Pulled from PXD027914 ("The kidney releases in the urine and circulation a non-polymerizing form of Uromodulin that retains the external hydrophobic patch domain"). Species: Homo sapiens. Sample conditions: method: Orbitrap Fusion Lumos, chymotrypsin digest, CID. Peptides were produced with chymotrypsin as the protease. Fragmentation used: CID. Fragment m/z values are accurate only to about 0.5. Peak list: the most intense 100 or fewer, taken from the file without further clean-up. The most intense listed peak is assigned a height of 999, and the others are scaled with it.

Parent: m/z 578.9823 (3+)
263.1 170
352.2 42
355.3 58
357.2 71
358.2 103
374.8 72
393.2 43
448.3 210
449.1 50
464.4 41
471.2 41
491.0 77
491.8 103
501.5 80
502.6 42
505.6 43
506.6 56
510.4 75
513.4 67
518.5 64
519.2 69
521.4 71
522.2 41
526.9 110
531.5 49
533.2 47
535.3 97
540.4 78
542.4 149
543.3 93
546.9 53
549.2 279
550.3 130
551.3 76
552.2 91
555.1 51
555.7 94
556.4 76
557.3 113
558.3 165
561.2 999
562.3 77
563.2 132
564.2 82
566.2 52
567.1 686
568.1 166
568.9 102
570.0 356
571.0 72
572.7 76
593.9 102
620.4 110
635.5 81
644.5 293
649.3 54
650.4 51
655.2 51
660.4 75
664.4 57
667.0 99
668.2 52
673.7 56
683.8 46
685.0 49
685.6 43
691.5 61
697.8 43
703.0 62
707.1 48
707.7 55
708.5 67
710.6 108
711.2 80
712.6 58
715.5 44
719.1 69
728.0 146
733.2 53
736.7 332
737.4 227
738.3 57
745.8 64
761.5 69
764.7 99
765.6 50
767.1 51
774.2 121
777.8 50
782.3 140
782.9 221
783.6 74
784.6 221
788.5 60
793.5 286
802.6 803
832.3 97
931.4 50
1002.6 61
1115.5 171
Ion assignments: 263.1 y(2), 448.3 y(4), 549.2 y(5), 620.4 y(6), 774.2 y(16)++, 660.4 b(7), 931.4 b(10), 1002.6 b(11), 1115.5 b(12), 558.3 b(12)++, 644.5 b(14)++, 736.7 b(16)++, 802.6 b(17)++, 635.5 b(14)-H2O++, 728.0 b(16)-H2O++, 793.5 b(17)-H2O++, 593.9 b(13)++ or y(12)-H2O++, 550.3 y(5) isotope
Possible sequences: {"STTGALESAIAIATGKML": "99%"}
Modifications: none | Theoretical neutral mass: 1733.9233 Da | Error: +1.0 ppm | Bonds covered: 9 of 17 | Organism: Homo sapiens | Order taken from the database: S1-T2, T3-E7, S8-I10, G15-K16